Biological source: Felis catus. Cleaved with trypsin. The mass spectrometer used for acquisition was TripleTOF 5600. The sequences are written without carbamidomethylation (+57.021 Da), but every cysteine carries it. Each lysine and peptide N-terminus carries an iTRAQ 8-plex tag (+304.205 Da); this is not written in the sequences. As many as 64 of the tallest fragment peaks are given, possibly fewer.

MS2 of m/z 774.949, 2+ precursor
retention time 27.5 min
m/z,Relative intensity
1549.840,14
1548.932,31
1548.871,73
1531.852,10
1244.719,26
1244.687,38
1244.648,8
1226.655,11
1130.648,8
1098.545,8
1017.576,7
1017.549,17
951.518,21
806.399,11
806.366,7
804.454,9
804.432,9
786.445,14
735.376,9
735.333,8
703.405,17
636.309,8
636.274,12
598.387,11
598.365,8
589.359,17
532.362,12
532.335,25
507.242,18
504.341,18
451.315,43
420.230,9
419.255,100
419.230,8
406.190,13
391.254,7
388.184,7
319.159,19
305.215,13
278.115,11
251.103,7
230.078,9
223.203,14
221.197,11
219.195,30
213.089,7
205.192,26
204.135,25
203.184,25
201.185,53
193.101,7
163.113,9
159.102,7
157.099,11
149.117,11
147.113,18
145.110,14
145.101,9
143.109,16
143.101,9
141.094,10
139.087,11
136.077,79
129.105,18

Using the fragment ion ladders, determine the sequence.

The neutral mass is 1547.883 Da for the 2+ precursor at m/z 774.949.

Series: y; read from: C-terminus; start: water plus a proton (19.018):
y1 451.315: +432.297 = K(+304.21)
y2 598.387: +147.072 = F
y? 1017.576: +419.189 = residues not identified by this step
y? 1130.648: +113.072 = L/I
Delta mass, final y ion to intact peptide (MH+): 418.24 = N with the terminal +304.21

Stepping through the b ions from the N-terminus, beginning from a proton (1.007):
b1 419.255: +418.248 = N with the terminal +304.21
b2 532.335: +113.080 = L/I
b3 589.359: +57.024 = G
b4 703.405: +114.046 = N
b5 804.454: +101.049 = T
b6 951.518: +147.064 = F
The whole peptide (MH+ - H2O) lies 579.36 above the last b ion, matching maybe F + K(+304.21); order not shown

Assigned peptide NIGNTFFK, theoretical mass 1547.892 Da. The masses do not tell L from I, so that choice is not read from the ladders.

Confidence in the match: very high, 99%
Peak annotations:
451.32 → y1
598.39 → y2
1017.58 → y6
1130.65 → y7
419.26 → b1
532.34 → b2
589.36 → b3
703.41 → b4
804.45 → b5
951.52 → b6
786.45 → b5-H2O
391.25 → a1
504.34 → a2
305.22 → tag ion